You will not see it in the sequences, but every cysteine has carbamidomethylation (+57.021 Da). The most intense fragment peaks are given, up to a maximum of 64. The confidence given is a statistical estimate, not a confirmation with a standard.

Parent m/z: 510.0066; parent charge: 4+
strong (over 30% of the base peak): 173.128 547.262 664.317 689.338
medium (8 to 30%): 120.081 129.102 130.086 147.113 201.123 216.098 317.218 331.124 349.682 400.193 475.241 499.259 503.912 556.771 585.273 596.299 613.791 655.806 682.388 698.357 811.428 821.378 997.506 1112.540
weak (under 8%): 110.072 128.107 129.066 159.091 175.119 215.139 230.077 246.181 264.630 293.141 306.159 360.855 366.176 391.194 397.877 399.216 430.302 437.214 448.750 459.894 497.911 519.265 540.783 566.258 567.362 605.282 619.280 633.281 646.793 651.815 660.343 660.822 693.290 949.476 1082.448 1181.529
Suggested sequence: RNEFLGELQ[Deamidated]KKEEEMR
Confidence: confident, 99%
Runners-up: -
Precursor mass error: -1.2 ppm
Share of listed intensity explained: 27%
Precursor neutral mass: 2035.997 Da
Peak labels: 120.081 F immonium, 175.119 y1, 306.159 y2, 397.877 y9 3+, 400.193 b3, 459.894 y11 3+, 475.241 y7 2+, 519.265 a4, 547.262 b4, 596.299 y9 2+, 651.815 y10-H2O 2+, 660.343 b5, 660.822 y10 2+, 689.338 y11 2+, 693.290 y5, 821.378 y6, 949.476 y7

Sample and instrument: Sample: Homo sapiens. The sample was digested using trypsin. For these spectra the fragmentation method was HCD.